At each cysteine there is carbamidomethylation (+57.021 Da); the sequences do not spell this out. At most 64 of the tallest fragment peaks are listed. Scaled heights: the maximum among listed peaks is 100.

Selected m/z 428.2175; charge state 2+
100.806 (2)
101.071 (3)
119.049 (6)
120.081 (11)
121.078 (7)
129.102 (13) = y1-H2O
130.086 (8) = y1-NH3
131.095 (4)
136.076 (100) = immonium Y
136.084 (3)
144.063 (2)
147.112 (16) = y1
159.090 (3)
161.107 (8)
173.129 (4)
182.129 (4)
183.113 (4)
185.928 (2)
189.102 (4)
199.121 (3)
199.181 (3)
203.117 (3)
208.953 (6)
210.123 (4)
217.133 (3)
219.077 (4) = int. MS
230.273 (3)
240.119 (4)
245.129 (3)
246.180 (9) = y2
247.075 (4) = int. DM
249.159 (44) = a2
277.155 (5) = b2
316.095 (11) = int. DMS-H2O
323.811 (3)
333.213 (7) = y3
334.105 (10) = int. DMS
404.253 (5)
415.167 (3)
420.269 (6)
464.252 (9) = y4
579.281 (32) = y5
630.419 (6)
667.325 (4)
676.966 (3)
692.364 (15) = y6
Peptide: YIDMSVK 99%
Elemental formula: C38H62N8O12S | Monoisotopic mass: 854.4208 Da | Error: -0.4 ppm | Explained intensity: 69% | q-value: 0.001

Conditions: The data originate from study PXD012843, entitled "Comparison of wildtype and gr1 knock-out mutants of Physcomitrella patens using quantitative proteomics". Origin (species): Physcomitrium patens. The digest was prepared with trypsin. MS/MS on Q Exactive, fragmentation by HCD.